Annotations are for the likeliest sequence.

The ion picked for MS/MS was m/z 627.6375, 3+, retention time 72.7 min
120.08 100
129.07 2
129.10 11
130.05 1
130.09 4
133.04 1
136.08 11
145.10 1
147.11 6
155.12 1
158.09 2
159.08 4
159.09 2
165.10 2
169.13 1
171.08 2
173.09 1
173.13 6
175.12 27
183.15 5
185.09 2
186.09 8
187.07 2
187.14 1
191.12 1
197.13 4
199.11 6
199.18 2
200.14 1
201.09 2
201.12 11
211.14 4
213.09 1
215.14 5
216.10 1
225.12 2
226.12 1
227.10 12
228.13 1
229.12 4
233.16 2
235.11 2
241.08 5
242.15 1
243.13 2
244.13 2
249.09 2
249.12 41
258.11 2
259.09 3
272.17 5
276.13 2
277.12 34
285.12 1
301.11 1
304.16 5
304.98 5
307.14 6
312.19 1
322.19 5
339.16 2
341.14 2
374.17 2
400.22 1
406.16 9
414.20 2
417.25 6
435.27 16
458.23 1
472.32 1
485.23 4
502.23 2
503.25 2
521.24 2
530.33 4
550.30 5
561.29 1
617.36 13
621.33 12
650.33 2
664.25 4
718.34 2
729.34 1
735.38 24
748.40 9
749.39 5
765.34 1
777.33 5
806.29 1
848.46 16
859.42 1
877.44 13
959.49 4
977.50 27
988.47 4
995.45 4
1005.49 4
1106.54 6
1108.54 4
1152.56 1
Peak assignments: y1 at 175.12, y2 at 304.16, y3 at 417.25, y4 at 530.33, y5 at 617.36, y6 at 748.40, y7 at 877.44, y9 at 1152.56, b2 at 201.12, b5 at 503.25, b7 at 729.34, y1-17 at 158.09, y3-17 at 400.22, y7-18 at 859.42, y8-17 at 988.47, b5-18 at 485.23, a2 at 173.13, int PEF at 374.17, int PEFQ at 502.23, immonium F at 120.08
Interpretation: LSNTSPEFQEMSLLER, probability 99%
Modified residues: none | Source protein: Phosphatidylinositol-3-phosphatase SAC1 (Sacm1l, Q9EP69) | Location: 146-161 | Taxon: Mus musculus | Measured neutral mass: 1879.891 Da | Order not shown by the fragments: L1-S2, N3-S5, P6-E7, F8-Q9
Apparently also in the isolation window: FEELNADLFR, 2+, precursor 627.31. Ions: b2 at 277.12, y2 at 322.19, b3 at 406.16, y3 at 435.27, y4 at 550.30, y5 at 621.33, y6 at 735.38, y7 at 848.46, y8 at 977.50, y9 at 1106.54

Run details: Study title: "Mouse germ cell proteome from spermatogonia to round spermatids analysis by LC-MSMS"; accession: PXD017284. Sample organism: Mus musculus. Recorded for this sample: material: male germ cells; fraction: fraction 1. Protease: trypsin. Run on Q Exactive HF, fragmented with HCD.